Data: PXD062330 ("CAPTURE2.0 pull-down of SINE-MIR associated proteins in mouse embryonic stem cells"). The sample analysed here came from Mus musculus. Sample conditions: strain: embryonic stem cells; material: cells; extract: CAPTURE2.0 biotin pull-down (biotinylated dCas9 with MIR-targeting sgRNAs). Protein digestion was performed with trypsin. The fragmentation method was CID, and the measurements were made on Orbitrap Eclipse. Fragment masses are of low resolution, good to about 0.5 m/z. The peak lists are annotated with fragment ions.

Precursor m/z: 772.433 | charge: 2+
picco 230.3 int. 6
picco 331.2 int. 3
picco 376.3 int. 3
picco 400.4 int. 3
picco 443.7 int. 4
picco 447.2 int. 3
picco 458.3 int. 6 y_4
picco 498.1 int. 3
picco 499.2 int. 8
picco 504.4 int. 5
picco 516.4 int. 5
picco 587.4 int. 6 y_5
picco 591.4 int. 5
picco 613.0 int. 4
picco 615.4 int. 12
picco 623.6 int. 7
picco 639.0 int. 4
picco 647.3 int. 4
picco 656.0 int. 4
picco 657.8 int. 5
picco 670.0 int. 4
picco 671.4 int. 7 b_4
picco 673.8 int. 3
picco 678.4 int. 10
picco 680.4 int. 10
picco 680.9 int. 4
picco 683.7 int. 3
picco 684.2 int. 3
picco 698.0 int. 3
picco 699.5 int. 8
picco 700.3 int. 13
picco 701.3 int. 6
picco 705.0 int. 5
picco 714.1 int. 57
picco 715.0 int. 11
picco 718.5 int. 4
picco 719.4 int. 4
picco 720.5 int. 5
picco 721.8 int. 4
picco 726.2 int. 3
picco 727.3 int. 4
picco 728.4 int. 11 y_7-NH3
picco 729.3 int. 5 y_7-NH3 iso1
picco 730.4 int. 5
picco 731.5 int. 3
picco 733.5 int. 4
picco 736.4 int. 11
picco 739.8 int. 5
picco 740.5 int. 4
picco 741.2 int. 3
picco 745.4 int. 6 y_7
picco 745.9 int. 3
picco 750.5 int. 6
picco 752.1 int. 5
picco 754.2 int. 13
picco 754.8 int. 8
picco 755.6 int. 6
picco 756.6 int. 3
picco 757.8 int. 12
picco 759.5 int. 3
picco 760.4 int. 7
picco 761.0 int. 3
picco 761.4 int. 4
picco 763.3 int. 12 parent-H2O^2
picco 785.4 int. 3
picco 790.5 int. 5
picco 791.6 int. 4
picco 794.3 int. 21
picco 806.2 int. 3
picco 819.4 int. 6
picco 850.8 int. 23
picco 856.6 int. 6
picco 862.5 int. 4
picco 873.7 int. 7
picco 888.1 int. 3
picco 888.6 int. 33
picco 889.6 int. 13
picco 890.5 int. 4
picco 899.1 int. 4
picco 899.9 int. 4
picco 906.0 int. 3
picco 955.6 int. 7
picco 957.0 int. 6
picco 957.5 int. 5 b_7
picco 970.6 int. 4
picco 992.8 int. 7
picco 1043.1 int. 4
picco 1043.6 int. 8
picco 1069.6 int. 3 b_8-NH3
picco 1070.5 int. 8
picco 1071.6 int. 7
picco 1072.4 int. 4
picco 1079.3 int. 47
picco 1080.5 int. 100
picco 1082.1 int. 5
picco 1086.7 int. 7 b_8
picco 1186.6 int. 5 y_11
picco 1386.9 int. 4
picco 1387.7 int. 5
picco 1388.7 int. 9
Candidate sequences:
#1 [TMT6plex]-QALEQSAEGLIR (prob. 90%)
Monoisotopic mass: 1542.8569 Da
Intensity explained: 9%
Bond coverage: 5 of 11
Source protein: Lysine-rich nucleolar protein 1 (Knop1, Q9Z2Q2)
Organism: Mus musculus
Precursor neutral mass: 1542.851 Da